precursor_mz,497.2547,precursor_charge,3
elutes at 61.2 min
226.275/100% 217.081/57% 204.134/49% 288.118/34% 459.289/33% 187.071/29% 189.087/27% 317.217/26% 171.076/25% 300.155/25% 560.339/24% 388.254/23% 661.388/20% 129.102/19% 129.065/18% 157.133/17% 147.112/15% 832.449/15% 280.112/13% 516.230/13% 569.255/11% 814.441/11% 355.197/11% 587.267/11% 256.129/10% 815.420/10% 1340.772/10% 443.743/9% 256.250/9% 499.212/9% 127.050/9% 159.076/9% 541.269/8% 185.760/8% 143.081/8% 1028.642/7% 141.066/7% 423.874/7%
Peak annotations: 217.081 = b2+, 204.134 = y2+, 288.118 = b3+, 459.289 = y5+, 187.071 = internal DA, 189.087 = a2+, 317.217 = y3+, 300.155 = internal DAL, 560.339 = y6+, 388.254 = y4+, 661.388 = y7+, 129.102 = y1-H2O+, 129.065 = internal AG, 147.112 = y1+, 832.449 = y9+, 516.230 = b5+, 569.255 = b6-H2O+, 814.441 = y9-H2O+, 587.267 = b6+, 815.420 = y9-NH3+, 159.076 = internal DA-CO, 143.081 = internal AA
Putative peptide: TDALDAAGNTTAAIGK
Confidence: 99%
Chemical formula: C61H104N18O25; Error: +0.2 ppm; Bond coverage: 12 of 15; Order not shown by the fragments: T1-D2, L4-D5, G8-N9

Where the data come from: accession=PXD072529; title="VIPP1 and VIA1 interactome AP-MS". Species listed for the study: Synechocystis sp. PCC 6803 and Chlamydomonas reinhardtii. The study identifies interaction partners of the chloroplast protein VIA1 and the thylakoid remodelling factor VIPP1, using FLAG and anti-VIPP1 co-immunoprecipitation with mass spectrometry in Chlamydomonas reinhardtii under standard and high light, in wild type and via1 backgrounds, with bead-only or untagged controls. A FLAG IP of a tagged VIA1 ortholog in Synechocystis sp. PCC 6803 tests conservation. Proteolysis: trypsin. Which fragmentation method? HCD.